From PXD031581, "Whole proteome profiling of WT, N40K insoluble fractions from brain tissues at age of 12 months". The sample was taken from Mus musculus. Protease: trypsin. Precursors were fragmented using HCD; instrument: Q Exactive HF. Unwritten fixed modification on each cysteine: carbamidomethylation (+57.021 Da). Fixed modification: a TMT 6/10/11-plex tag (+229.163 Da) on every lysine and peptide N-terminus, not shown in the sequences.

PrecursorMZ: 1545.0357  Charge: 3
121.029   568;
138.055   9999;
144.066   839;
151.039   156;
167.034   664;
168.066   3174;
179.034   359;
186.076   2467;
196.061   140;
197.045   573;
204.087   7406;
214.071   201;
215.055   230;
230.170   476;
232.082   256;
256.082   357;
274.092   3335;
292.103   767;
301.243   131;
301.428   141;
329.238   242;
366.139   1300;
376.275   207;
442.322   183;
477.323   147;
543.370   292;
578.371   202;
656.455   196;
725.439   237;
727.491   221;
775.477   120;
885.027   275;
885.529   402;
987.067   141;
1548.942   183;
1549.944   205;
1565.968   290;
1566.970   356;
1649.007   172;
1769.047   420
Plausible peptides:
#1 VLTLANFTTK with an N-glycan of about 3065 Da, composition not settled, taking the precursor as the M+2 isotope peak	strong
Peak labels:
121.029   568 ?;
138.055   9999 HexNAc fragment;
144.066   839 HexNAc fragment;
151.039   156 ?;
167.034   664 ?;
168.066   3174 HexNAc-2H2O;
179.034   359 ?;
186.076   2467 HexNAc-H2O;
196.061   140 ?;
197.045   573 ?;
204.087   7406 HexNAc;
214.071   201 ?;
215.055   230 ?;
230.170   476 intact tag;
232.082   256 ?;
256.082   357 ?;
274.092   3335 NeuAc-H2O;
292.103   767 NeuAc;
301.243   131 a1;
301.428   141 ?;
329.238   242 b1;
366.139   1300 HexHexNAc;
376.275   207 y1;
442.322   183 b2;
477.323   147 y2;
543.370   292 b3;
578.371   202 y3;
656.455   196 b4;
725.439   237 y4;
727.491   221 b5;
775.477   120 ?;
885.027   275 Y1²⁺;
885.529   402 Y1²⁺ isotope;
987.067   141 ?;
1548.942   183 ?;
1549.944   205 ?;
1565.968   290 Y0;
1566.970   356 Y0 isotope;
1649.007   172 ?;
1769.047   420 Y1